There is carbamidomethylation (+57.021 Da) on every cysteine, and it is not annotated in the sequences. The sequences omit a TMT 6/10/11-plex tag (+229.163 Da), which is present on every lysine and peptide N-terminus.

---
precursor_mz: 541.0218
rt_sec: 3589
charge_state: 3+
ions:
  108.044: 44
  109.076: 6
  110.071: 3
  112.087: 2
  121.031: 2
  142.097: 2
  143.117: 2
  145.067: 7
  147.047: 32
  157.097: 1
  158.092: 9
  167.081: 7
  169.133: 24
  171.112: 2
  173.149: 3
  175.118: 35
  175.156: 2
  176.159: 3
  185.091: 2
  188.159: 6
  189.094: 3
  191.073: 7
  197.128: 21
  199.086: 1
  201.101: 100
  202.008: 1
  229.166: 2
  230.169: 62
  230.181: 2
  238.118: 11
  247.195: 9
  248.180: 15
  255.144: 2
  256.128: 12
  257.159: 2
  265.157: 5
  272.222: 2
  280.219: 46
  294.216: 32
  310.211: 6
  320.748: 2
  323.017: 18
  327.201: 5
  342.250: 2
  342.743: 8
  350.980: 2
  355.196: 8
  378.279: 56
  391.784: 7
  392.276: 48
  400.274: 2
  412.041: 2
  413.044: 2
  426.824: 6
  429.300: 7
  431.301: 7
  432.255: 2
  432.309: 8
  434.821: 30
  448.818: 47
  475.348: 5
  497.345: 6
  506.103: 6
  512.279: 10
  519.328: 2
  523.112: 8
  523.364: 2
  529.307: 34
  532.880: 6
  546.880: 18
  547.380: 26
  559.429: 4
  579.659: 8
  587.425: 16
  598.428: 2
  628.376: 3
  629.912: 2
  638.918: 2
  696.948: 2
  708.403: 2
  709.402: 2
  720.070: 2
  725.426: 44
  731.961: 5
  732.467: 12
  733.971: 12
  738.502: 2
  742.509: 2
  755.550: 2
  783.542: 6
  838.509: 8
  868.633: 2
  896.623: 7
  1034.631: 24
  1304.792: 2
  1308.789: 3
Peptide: KPVLPVPSAVR
How sure: 99%
Modified residues: only the fixed ones | Molecular formula: C70[13C]8H135N17[15N]2O17 | Theoretical neutral mass: 1620.0492 Da | Error: -3.5 ppm | Bonds covered: 9 of 10 | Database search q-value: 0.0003 | Taxon: Mus musculus | Observed mass: 1620.044 Da
Annotated peaks:
- y1+, 175.12
- y4+, 432.26
- y5+, 529.31
- y5++, 265.16
- y6+, 628.38
- y7+, 725.43
- y8+, 838.51
- y10+, 1034.63
- b1+, 587.43
- b1++, 294.22
- b2++, 342.74
- b3+, 783.54
- b3++, 392.28
- b4+, 896.62
- b4++, 448.82
- b5++, 497.35
- b6++, 546.88
- b8++, 638.92
- y1-NH3+, 158.09
- y2-NH3+, 257.16
- y5-NH3+, 512.28
- y7-NH3+, 708.40
- b8-H2O++, 629.91
- a1+, 559.43
- a3+, 755.55
- a4+, 868.63
- internal PSA-H2O, 238.12
- internal PSA, 256.13
- internal PVL, 310.21
- internal VPSA, 355.20
- immonium R-NH3, 112.09
- cleaved tag, 230.17

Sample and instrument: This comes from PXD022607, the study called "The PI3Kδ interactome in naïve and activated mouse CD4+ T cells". The sample was taken from Mus musculus. The sample: material: CD4+ T cell blasts; extract: streptavidin affinity purification; mixed: p110δ-AviTag vs control pull-down, unstimulated vs TCR-stimulated. Proteolysis: trypsin. Spectra were recorded on Q Exactive Plus using HCD fragmentation.